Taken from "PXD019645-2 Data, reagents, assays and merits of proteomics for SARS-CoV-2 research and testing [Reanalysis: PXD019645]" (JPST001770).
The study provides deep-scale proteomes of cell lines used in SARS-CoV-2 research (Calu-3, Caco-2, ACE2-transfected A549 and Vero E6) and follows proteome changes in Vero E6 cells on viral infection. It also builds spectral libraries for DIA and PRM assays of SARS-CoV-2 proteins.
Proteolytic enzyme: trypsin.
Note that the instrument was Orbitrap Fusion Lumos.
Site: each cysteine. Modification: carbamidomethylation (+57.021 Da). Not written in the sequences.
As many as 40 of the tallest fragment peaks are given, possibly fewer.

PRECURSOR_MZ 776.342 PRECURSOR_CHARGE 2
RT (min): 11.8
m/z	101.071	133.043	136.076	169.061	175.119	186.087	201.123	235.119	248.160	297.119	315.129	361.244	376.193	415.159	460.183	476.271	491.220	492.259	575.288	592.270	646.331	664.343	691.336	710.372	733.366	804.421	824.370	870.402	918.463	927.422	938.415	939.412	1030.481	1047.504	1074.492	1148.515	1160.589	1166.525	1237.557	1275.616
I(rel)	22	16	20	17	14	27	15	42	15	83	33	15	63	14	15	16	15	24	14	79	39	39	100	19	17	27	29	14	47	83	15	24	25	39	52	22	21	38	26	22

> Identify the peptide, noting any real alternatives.
* EGQYFGCSFDLTK (99%)

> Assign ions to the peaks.
101.07 imm Q | 133.04 imm C(cam) | 136.08 imm Y | 169.06 b2-H2O | 248.16 y2 | 297.12 b3-H2O | 315.13 b3 | 361.24 y3 | 460.18 b4-H2O | 476.27 y4 | 710.37 y6 | 870.40 y7 | 927.42 y8 | 1074.49 y9 | 1237.56 y10

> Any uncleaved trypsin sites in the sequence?
No.

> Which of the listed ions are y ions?
y2, y3, y4, y6, y7, y8, y9 and y10.